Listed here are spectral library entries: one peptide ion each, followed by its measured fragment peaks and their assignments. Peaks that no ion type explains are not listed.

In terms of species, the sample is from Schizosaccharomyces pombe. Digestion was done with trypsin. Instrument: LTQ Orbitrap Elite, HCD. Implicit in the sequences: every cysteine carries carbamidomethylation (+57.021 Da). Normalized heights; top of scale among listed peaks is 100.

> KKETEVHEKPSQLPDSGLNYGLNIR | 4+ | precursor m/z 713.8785
	129.102  9 = b2²⁺
	136.075  25 = immonium Y
	175.118  6 = y1
	368.209  9 = y6²⁺
	402.245  16 = y3
	425.230  11 = y7²⁺
	512.276  10 = b13³⁺
	515.330  13 = y4
	544.632  7 = b14³⁺
	555.302  6 = b9²⁺
	572.350  100 = y5
	582.971  10 = b15³⁺
	611.982  10 = b16³⁺
	630.990  27 = b17³⁺
	651.327  18 = y12-NH3²⁺
	659.839  36 = y12²⁺
	668.683  25 = b18³⁺
	706.700  36 = b19³⁺
	707.033  51 = b19³⁺+i
	709.376  8 = p-H2O⁴⁺
	709.622  28 = p-NH3⁴⁺
	709.872  35 = p-NH3⁴⁺+i
	711.369  13 = b12²⁺
	735.413  58 = y6
	746.388  7 = y20³⁺
	759.405  6 = b13-NH3²⁺
	761.052  22 = b20³⁺
	767.913  70 = b13²⁺
	780.053  6 = b21³⁺
	832.432  10 = y7-NH3
	849.456  74 = y7
	873.955  14 = b15²⁺
	917.469  10 = b16²⁺
	936.974  11 = b17-H2O²⁺
	945.981  56 = b17²⁺
	962.535  8 = y8
	994.006  5 = b18-NH3²⁺
	1002.523  34 = b18²⁺
	1019.558  9 = y9
	1059.540  31 = b19²⁺
	1106.582  8 = y10
	1318.670  13 = y12
Certainty: confident